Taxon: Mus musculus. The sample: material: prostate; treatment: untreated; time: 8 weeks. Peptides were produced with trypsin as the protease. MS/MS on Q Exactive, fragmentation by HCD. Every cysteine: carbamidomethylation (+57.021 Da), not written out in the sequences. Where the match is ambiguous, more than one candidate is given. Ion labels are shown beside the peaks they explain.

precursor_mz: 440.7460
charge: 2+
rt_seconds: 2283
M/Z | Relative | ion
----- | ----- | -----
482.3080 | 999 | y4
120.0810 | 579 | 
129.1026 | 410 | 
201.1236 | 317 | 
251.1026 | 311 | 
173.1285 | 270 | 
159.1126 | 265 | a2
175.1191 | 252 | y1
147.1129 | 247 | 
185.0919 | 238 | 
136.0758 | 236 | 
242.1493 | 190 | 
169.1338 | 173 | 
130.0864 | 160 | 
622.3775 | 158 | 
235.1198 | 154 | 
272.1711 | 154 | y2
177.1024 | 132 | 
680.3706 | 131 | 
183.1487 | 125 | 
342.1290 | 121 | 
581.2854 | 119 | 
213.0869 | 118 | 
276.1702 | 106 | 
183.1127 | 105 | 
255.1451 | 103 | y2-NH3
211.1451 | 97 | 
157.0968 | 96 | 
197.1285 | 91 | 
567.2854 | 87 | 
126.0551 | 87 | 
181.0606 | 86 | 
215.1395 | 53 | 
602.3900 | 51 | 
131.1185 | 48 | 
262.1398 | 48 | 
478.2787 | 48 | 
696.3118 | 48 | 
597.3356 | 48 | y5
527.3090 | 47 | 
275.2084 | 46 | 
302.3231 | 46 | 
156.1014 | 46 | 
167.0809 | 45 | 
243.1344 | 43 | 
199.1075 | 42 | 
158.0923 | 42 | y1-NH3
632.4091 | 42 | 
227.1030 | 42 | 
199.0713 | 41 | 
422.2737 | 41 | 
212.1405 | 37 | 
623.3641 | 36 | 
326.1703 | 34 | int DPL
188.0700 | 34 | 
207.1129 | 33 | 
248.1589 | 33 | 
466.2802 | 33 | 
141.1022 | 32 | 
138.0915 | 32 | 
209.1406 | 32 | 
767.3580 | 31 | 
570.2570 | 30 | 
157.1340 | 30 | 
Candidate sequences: {"SVPDPLPR": "90%"}
Theoretical neutral mass: 879.4814 Da; Matched intensity: 24%; Backbone bonds with an ion: 4 of 7; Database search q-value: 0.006; Protein: Cordon-bleu protein-like 1 (Cobll1, Q3UMF0); Species: Mus musculus; Neutral mass: 879.477 Da